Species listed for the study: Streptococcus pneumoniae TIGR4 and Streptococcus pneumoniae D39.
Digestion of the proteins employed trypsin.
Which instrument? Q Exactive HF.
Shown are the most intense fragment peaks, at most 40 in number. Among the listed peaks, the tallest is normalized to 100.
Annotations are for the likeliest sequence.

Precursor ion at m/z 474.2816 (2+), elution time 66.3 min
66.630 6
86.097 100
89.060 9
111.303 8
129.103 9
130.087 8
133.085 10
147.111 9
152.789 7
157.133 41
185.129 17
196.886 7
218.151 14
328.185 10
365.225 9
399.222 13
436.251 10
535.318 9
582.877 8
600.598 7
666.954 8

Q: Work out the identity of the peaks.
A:
147.111 → y1+ +K
218.151 → y2+ +A
365.225 → y3+ +F
436.251 → y4+ +A
535.318 → y5+ +V
185.129 → b2+ +LA
129.103 → y1-H2O+
130.087 → y1-NH3+
157.133 → a2+
328.185 → internal DLV
399.222 → internal ADLV
86.097 → immonium L/I

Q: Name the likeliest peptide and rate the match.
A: {"LADLVAFAK": "99%"}

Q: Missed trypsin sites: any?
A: No site was missed.

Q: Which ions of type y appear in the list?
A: y1, y2, y3, y4 and y5.

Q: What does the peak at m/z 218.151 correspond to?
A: The signal at m/z 218.151 is annotated y2+: the last 2 residues (AK), charge 1+.

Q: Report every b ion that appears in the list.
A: b2.